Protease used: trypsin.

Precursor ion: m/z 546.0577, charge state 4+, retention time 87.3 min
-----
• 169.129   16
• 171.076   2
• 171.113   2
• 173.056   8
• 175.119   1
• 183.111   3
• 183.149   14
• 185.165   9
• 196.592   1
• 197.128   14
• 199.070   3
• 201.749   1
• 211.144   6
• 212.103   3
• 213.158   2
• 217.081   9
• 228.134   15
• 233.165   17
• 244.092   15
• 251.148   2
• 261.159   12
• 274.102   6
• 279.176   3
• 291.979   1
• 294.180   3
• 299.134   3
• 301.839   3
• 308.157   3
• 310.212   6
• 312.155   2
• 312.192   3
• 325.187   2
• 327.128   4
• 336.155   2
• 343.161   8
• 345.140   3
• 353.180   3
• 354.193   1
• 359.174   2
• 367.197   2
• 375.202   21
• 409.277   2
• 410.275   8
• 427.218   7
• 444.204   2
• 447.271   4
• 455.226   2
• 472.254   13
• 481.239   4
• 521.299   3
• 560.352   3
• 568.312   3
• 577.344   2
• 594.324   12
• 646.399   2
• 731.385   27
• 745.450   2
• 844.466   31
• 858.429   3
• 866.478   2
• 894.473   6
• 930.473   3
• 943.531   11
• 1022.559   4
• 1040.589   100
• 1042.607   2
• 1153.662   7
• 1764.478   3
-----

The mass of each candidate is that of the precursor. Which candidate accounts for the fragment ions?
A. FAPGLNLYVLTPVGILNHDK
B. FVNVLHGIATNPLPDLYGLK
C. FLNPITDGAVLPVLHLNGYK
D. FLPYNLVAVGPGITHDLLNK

Answer C: FLNPITDGAVLPVLHLNGYK. The counts of b and y ions that match are 0 for A, 0 for B, 13 for C and 1 for D.

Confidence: almost certain, 99%
Explained peaks:
| m/z | ion |
|---|---|
| 367.197 | y3 |
| 481.239 | y4 |
| 594.324 | y5 |
| 731.385 | y6 |
| 844.466 | y7 |
| 943.531 | y8 |
| 1040.589 | y9 |
| 1153.662 | y10 |
| 577.344 | y10^2 |
| 261.159 | b2 |
| 375.202 | b3 |
| 472.254 | b4 |
| 858.429 | b8 |
| 455.226 | b4-NH3 |
| 568.312 | b5-NH3 |
| 233.165 | a2 |
| 171.113 | internal AV |
| 173.056 | internal DG |
| 183.149 | internal PI-CO |
| 185.165 | internal VL-CO |
| 197.128 | internal PV |
| 199.070 | internal TD-H2O |
| 211.144 | internal PI |
| 212.103 | internal NP |
| 213.158 | internal VL |
| 217.081 | internal TD |
| 228.134 | internal LN |
| 244.092 | internal DGA |
| 251.148 | internal LH |
| 274.102 | internal TDG |
| 294.180 | internal PIT-H2O |
| 310.212 | internal VLP |
| 312.192 | internal PIT |
| 325.187 | internal LNP |
| 343.161 | internal DGAV |
| 345.140 | internal TDGA |
| 427.218 | internal PITD |
| 447.271 | internal PVLH |
| 560.352 | internal PVLHL |